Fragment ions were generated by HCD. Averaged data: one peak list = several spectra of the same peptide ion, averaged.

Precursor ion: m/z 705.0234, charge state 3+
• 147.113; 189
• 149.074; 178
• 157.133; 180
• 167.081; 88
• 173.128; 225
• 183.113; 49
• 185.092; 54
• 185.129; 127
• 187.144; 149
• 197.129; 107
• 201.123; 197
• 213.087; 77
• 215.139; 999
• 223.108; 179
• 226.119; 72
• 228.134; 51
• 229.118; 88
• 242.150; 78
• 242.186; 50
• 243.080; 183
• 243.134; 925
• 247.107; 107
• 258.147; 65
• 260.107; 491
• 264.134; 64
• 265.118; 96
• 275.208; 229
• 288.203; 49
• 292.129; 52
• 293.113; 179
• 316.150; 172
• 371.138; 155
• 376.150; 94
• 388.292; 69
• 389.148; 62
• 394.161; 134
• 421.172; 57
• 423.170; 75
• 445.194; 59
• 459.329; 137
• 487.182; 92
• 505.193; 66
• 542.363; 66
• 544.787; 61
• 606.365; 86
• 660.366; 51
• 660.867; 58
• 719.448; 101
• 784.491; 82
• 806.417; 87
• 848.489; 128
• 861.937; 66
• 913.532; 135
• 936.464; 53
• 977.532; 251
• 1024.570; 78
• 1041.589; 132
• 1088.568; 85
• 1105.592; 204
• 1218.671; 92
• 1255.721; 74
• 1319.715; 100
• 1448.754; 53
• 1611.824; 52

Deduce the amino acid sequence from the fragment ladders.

Given a precursor m/z of 705.0234 and a charge of 3+, the neutral mass equals 2112.048 Da.

Start at 19.018 (water plus a proton) and follow the y series from the C-terminus:
y1 147.113: +128.095 = K
y2 275.208: +128.095 = K
y3 388.292: +113.084 = L/I
y4 459.329: +71.037 = A
y5 606.365: +147.036 = M(+15.99)
y6 719.448: +113.083 = L/I
y7 848.489: +129.041 = E
y8 977.532: +129.043 = E
y9 1105.592: +128.060 = Q
y10 1218.671: +113.079 = L/I
y11 1319.715: +101.044 = T
y12 1448.754: +129.039 = E
y13 1611.824: +163.070 = Y
The last y ion falls 501.23 short of MH+, which corresponds to residues left unassigned

Sequence with mass gaps: <501.23>YETLQEELM[Oxidation]ALKK. I and L are not distinguished.

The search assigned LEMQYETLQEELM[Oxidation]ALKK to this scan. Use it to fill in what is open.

Gap 501.23 -> LEMQ (501.226)
Calculated mass 2112.048 Da; observed 2112.048 Da.

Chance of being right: 0.99
Annotated peaks: {"y1": 147.113, "AL-CO internal": 157.133, "AL internal": 185.129, "a2": 215.139, "LQ internal": 242.150, "LK internal": 242.186, "b2": 243.134, "MQ internal": 260.107, "QY-CO internal": 264.134, "YE-CO internal": 265.118, "y2": 275.208, "QY internal": 292.129, "YE internal": 293.113, "EMQ-H2O internal": 371.138, "YET-H2O internal": 376.150, "y3": 388.292, "EMQ internal": 389.148, "YET internal": 394.161, "QYE internal": 421.172, "MQY internal": 423.170, "y4": 459.329, "y5-CH4SO": 542.363, "y9-NH3 2+": 544.787, "y5": 606.365, "y11 2+": 660.366, "y11 2+ isotope": 660.867, "y6": 719.448, "y7-CH4SO": 784.491, "y13 2+": 806.417, "y7": 848.489, "y14-NH3 2+": 861.937, "y8-CH4SO": 913.532, "y8": 977.532, "y9-CH4SO": 1041.589, "y9-NH3": 1088.568, "y9": 1105.592, "y10": 1218.671, "y11-CH4SO": 1255.721, "y11": 1319.715, "y12": 1448.754, "y13": 1611.824}